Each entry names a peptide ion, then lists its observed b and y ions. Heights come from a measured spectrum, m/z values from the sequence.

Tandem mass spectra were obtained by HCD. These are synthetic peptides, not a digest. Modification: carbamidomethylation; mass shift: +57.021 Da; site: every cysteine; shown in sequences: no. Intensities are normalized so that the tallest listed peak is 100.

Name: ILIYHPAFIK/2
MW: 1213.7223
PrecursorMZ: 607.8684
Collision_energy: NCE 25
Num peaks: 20
147.113 16 y1+
227.175 100 b2+
260.197 7 y2+
340.259 29 b3+
356.711 12 y6++
407.265 5 y3+
438.242 19 y7++
478.302 4 y4+
494.784 94 y8++
503.323 4 b4+
551.326 61 y9++
575.355 66 y5+
640.382 17 b5+
712.414 50 y6+
808.472 3 b7+
875.477 85 y7+
955.540 13 b8+
988.561 86 y8+
1068.624 14 b9+
1101.646 9 y9+

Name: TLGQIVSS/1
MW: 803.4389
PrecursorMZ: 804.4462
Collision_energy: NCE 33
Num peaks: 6
193.082 5 y2+
215.139 78 b2+
272.160 11 b3+
400.219 100 b4+
513.303 45 b5+
612.372 6 b6+

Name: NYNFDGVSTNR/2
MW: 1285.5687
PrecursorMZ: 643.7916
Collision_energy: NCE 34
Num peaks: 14
175.119 12 y1+
278.114 54 b2+
289.162 6 y2+
390.210 9 y3+
392.156 20 b3+
477.242 53 y4+
505.239 1 y9++
539.225 4 b4+
576.310 9 y5+
633.331 100 y6+
748.358 59 y7+
895.427 51 y8+
1009.470 68 y9+
1172.533 2 y10+

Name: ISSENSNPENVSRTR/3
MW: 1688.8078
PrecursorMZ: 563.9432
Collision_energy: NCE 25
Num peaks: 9
201.123 17 b2+
417.198 1 b4+
479.757 7 y8++
536.778 4 y9++
580.294 10 y10++
637.316 22 y11++
701.837 12 y12++
745.353 100 y13++
788.869 94 y14++

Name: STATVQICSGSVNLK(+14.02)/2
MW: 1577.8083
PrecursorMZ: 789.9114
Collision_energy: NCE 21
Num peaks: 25
161.128 7 y1+
274.213 5 y2+
361.172 18 b4+
388.255 13 y3+
460.240 26 b5+
487.324 2 y4+
560.295 8 y10++
574.356 7 y5+
588.299 19 b6+
609.829 9 y11++
631.377 17 y6+
660.353 15 y12++
695.872 15 y13++
701.383 32 b7+
718.409 21 y7+
746.395 2 y14++
861.413 7 b8+
878.440 94 y8+
948.445 2 b9+
991.524 61 y9+
1119.583 100 y10+
1218.651 20 y11+
1305.610 2 b13+
1319.699 5 y12+
1418.694 2 b14+

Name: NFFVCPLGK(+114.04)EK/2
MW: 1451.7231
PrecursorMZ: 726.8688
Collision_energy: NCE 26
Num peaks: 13
147.113 5 y1+
262.119 38 b2+
409.187 77 b3+
473.245 8 y7++
508.255 24 b4+
575.315 19 y4+
596.313 35 y9++
668.286 14 b5+
669.847 11 y10++
785.452 100 y6+
945.482 77 y7+
1044.551 45 y8+
1191.619 21 y9+

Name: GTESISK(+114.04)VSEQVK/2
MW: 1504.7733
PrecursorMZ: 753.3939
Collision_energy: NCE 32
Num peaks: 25
147.113 12 y1+
159.076 14 b2+
246.181 9 y2+
288.119 6 b3+
374.240 9 y3+
375.151 16 b4+
466.264 1 y7++
488.235 2 b5+
503.282 8 y4+
509.780 8 y8++
566.322 3 y9++
575.267 1 b6+
590.314 44 y5+
609.838 4 y10++
674.359 2 y11++
689.383 40 y6+
724.883 3 y12++
817.405 3 b7+
916.473 4 b8+
931.521 23 y7+
1003.505 1 b9+
1018.553 100 y8+
1131.637 18 y9+
1218.669 20 y10+
1347.711 5 y11+

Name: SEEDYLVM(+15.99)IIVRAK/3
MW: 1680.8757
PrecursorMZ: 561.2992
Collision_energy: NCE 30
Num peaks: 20
147.113 4 y1+
217.082 50 b2+
346.124 4 b3+
374.251 9 y3+
423.765 9 y7++
461.151 3 b4+
529.841 14 y9++
586.404 21 y5+
611.373 16 y10++
624.215 3 b5+
668.886 31 y11++
699.488 22 y6+
733.408 100 y12++
737.299 5 b6+
797.929 9 y13++
836.367 2 b7+
846.523 22 y7+
945.591 11 y8+
983.403 2 b8+
1058.675 4 y9+

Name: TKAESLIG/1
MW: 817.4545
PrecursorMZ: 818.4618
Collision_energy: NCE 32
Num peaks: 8
189.123 7 y2+
230.150 37 b2+
301.187 25 b3+
430.230 38 b4+
517.262 22 b5+
630.346 100 b6+
717.414 5 y7+
743.430 84 b7+